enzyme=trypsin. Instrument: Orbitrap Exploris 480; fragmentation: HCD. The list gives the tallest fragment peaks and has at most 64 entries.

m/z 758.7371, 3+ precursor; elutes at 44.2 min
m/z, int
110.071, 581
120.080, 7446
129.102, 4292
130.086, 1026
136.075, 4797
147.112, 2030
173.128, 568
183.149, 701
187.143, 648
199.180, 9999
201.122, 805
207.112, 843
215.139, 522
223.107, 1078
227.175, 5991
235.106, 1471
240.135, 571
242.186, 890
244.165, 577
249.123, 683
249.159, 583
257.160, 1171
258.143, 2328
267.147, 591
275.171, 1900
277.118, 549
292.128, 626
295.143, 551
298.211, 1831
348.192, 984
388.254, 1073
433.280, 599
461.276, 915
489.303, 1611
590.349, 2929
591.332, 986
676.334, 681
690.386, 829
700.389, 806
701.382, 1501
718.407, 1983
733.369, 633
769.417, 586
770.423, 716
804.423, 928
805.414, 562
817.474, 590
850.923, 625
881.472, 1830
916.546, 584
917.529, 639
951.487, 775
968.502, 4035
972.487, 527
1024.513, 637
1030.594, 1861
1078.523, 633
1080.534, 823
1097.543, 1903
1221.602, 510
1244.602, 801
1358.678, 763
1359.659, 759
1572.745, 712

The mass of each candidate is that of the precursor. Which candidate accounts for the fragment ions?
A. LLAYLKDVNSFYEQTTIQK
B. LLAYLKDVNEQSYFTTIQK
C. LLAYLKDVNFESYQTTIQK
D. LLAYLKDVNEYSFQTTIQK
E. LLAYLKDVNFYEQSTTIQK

Candidate C. The b and y ions that match come to 17 for A, 16 for B, 19 for C, 17 for D and 17 for E.

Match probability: 99%
Assigned peaks: 147.112 is y1+, 275.171 is y2+, 388.254 is y3+, 489.303 is y4+, 590.349 is y5+, 718.407 is y6+, 881.472 is y7+, 968.502 is y8+, 1097.543 is y9+, 1244.602 is y10+, 1572.745 is y13+, 850.923 is y14++, 1024.513 is y17++, 227.175 is b2+, 298.211 is b3+, 461.276 is b4+, 817.474 is b7+, 916.546 is b8+, 1030.594 is b9+, 129.102 is y1-H2O+, 130.086 is y1-NH3+, 257.160 is y2-H2O+, 258.143 is y2-NH3+, 700.389 is y6-H2O+, 701.382 is y6-NH3+, 951.487 is y8-NH3+, 199.180 is a2+, 433.280 is a4+, 187.143 is internal-TI-CO, 207.112 is internal-AY-CO, 215.139 is internal-TI, 235.106 is internal-AY, 242.186 is internal-LK, 249.123 is internal-FE-CO, 277.118 is internal-FE, 292.128 is internal-YQ, 348.192 is internal-LAY, 120.080 is Imm-F, 136.075 is Imm-Y